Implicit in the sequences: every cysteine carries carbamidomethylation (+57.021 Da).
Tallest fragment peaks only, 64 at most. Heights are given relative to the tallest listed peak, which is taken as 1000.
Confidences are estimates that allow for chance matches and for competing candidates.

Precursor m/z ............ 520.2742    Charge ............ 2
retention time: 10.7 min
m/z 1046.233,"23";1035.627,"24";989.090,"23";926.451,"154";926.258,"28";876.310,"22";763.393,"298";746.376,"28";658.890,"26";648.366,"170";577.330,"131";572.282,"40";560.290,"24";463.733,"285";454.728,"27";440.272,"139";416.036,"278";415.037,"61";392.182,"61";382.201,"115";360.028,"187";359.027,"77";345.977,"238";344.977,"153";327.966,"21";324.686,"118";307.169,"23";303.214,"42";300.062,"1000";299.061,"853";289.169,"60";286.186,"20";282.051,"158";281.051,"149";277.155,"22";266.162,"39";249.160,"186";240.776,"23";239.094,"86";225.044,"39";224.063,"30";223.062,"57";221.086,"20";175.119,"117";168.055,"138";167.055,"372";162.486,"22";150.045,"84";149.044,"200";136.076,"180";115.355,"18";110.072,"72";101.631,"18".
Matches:
  IYDAHHKR [99%]
Theoretical neutral mass: 1038.5359 Da
Mass error: -2.0 ppm
Cleavages seen: 7 of 7
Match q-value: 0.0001
Marked peaks:
H immonium	110.072
Y immonium	136.076
y(1)	175.119
a(2)	249.160
b(2)	277.155
y(2)-NH3	286.186
y(4)^2+	289.169
y(2)	303.214
y(5)^2+	324.686
y(6)^2+	382.201
b(3)	392.182
y(3)	440.272
y(7)-H2O^2+	454.728
y(7)^2+	463.733
y(4)	577.330
y(5)	648.366
y(6)-NH3	746.376
y(6)	763.393
y(7)	926.451

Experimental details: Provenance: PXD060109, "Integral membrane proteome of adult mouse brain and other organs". Taxon: Mus musculus. Sample conditions: genotype: wild type; material: intestine; extract: integral membrane fraction (carbonate-extracted); time: adult. The digest was prepared with trypsin.